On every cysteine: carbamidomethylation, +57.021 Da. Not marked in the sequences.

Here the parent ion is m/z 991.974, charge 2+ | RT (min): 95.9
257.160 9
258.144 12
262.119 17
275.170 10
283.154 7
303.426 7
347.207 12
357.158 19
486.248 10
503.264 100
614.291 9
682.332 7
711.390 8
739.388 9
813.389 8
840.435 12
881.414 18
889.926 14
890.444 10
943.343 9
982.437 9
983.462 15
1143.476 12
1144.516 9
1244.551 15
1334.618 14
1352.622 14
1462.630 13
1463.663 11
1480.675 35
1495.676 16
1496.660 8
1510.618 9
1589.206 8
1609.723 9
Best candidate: GFGILNHTFDSYQPMQK, probability 0.99
Matched intensity: 70%
Backbone bonds with an ion: 9 of 16
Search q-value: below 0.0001
Protein: Large ribosomal subunit assembly factor BipA (bipA, A0ABM5LW21)
Neutral mass: 1981.933 Da
Order not fixed by the main ion series: G1-F2, N6-H7, F9-D10, S11-Y12, P14-M15, Q16-K17
Explained peaks:
y2-H2O+: 257.160
y2-NH3+: 258.144
b3+: 262.119
y2+: 275.170
QPM internal: 357.158
y4+: 503.264
y5-NH3+: 614.291
a7+: 711.390
b7+: 739.388
b8+: 840.435
y7+: 881.414
y15++: 889.926
precursor-NH3++: 983.462
y10+: 1244.551
b12-H2O+: 1334.618
b12+: 1352.622
b13-NH3+: 1463.663
b13+: 1480.675
y12+: 1495.676

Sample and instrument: Species: Bacillus atrophaeus ATCC 9372. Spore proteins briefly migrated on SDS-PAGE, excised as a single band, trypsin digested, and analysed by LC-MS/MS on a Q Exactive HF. Proteolytic enzyme: trypsin. The instrument used was Q Exactive HF.